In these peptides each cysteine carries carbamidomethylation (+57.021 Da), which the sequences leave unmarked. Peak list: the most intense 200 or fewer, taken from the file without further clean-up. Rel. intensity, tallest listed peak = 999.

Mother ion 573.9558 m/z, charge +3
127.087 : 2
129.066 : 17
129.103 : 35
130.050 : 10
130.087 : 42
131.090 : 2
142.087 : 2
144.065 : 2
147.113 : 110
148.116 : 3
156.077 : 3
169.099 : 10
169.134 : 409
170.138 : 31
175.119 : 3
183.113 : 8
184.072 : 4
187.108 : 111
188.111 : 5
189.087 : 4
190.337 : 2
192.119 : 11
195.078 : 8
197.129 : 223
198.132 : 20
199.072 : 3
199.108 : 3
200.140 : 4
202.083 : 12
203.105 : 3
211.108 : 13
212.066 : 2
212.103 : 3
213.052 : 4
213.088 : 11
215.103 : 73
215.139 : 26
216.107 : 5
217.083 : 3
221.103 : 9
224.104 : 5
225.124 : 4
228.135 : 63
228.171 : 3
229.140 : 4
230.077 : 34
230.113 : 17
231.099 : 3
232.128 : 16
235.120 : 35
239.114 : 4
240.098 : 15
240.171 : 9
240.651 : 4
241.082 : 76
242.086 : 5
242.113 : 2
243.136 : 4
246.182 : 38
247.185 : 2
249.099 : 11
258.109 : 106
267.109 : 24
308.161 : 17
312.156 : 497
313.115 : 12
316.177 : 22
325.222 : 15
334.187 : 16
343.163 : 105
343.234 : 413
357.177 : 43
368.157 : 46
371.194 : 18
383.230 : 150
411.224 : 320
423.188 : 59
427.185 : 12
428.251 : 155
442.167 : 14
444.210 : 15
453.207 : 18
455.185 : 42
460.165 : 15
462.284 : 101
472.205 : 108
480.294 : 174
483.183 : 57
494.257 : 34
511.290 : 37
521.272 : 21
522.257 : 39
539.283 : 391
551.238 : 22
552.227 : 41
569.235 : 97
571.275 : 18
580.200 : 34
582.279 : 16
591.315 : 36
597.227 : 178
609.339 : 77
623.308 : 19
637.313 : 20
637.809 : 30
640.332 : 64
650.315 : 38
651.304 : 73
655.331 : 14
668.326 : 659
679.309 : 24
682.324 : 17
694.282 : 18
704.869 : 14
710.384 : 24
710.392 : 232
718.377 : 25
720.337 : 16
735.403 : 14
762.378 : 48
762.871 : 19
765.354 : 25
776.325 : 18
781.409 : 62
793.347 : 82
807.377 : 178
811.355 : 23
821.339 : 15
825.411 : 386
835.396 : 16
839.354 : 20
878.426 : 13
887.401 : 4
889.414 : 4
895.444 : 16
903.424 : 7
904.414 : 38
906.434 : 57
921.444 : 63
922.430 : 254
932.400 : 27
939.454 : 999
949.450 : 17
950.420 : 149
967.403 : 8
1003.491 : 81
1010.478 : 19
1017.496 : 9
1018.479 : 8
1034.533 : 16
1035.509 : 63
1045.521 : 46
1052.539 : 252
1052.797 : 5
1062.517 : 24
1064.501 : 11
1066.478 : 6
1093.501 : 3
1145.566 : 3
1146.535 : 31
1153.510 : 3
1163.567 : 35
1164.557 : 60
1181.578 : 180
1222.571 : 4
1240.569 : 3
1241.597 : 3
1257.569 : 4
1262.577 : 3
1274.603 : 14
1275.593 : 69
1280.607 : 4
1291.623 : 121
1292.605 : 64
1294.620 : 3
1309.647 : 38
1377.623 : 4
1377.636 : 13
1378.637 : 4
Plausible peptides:
* PVDVQEINDTEHPVK [firm]
PTMs: none
Molecular formula: C74H118N20O27
Intensity explained: 75%
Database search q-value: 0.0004
From protein: Plexin domain-containing protein 2 (LOC113503654, A0A7E5WMB2)
Cleavage: one end was not made by the enzyme
Peak labels: y1 = 147.11, y2 = 246.18, y3 = 343.23, y4 = 480.29, y4++ = 240.65, y5 = 609.34, y6 = 710.38, y7 = 825.41, y8 = 939.45, y9 = 1052.54, y10 = 1181.58, y11 = 1309.65, y13++ = 762.38, b2 = 197.13, b3 = 312.16, b4 = 411.22, b5 = 539.28, b6 = 668.33, b7 = 781.41, b9 = 1010.48, b11 = 1240.57, b12 = 1377.64, y1-H2O = 129.10, y1-NH3 = 130.09, y2-H2O = 228.17, y3-H2O = 325.22, y4-H2O = 462.28, y8-H2O = 921.44, y8-NH3 = 922.43, y9-H2O = 1034.53, y9-NH3 = 1035.51, y10-H2O = 1163.57, y10-NH3 = 1164.56, y11-H2O = 1291.62, y11-NH3 = 1292.61, b5-H2O = 521.27, b5-NH3 = 522.26, b6-H2O = 650.32, b6-NH3 = 651.30, b8-NH3 = 878.43, b11-H2O = 1222.57, a2 = 169.13, a4 = 383.23, a5 = 511.29, a6 = 640.33, int(VD-CO) = 187.11, int(DT-CO) = 189.09, int(DT-H2O) = 199.07, int(VQ-CO) = 200.14, int(ND-CO) = 202.08, int(TE-CO) = 203.11, int(TE-H2O) = 213.09, int(VD) = 215.10, int(EI-CO) = 215.14, int(DT) = 217.08, int(EI-H2O) = 225.12, int(VQ) = 228.14, int(ND) = 230.08, int(QE-CO) = 230.11, int(TE) = 231.10, int(HP) = 235.12, int(EH-CO) = 239.11, int(QE-H2O) = 240.10, int(EI) = 243.14, int(EH-H2O) = 249.10, int(QE) = 258.11, int(EH) = 267.11, int(HPV) = 334.19, int(DVQ) = 343.16, int(VQE) = 357.18, int(TEH) = 368.16, int(QEI) = 371.19, int(INDT) = 444.21, int(NDTE) = 460.17, int(DVQE) = 472.21, int(DTEH) = 483.18, y1-NH3 M+1 = 131.09, y1 M+1 = 148.12, a2 M+1 = 170.14, int(VD-CO) M+1 = 188.11, b2 M+1 = 198.13, int(VD) M+1 = 216.11, int(VQ) M+1 = 229.14, y2 M+1 = 247.19, b12 M+1 = 1378.64

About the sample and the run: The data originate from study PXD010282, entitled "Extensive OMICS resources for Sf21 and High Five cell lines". Organisms in this study: Spodoptera frugiperda and Trichoplusia ni. Conditions of this sample: strain: High Five; material: cells; extract: tryptic peptides, high pH reversed-phase prefractionated; method: MaxQuant Andromeda peak list, HCD FTMS. Digestion of the proteins employed trypsin. Processing: isotope clusters collapsed and converted to charge 1; other peaks left as measured.